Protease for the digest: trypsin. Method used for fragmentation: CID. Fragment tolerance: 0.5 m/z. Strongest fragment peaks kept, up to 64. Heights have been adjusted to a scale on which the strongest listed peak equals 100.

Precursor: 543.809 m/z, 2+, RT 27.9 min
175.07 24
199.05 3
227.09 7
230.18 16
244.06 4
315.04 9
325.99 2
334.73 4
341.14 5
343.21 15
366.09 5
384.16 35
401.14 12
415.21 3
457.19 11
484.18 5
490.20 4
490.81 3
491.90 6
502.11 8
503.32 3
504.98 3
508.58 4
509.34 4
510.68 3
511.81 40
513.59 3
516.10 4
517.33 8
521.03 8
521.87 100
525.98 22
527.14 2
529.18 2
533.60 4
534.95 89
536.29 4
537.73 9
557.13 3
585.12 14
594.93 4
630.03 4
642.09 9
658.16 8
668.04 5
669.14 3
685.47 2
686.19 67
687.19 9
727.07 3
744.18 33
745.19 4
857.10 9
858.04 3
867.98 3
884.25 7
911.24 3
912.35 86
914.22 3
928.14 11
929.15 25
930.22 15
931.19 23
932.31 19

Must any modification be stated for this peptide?
Yes, namely a TMT 6/10/11-plex tag on the N-terminus.

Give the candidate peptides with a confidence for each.
* (+229.16)-LNQTPER (prob. 95%)

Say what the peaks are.
534.95 parent-H2O++ | 912.35 b(6)+ | 686.19 b(4)+ | 384.16 y(3)-NH3+ | 744.18 y(6)+ | 175.07 y(1)+ | 343.21 b(1)+ | 585.12 b(3)+ | 401.14 y(3)+ | 457.19 b(2)+ | 315.04 a(1)+ | 687.19 b(4)+ iso1 | 502.11 y(4)+ | 484.18 y(4)-H2O+ | 745.19 y(6)+ iso1 | 557.13 a(3)+

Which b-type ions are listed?
b1, b2, b3, b4 and b6.

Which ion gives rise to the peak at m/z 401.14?
The peak at m/z 401.14 is assigned to y(3)+, which represents the last 3 residues (PER), charge 1+.

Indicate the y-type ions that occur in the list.
y1, y3, y4 and y6.

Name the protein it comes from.
Myotubularin-related protein 13 (Sbf2, E9PXF8), residues 1676 to 1682.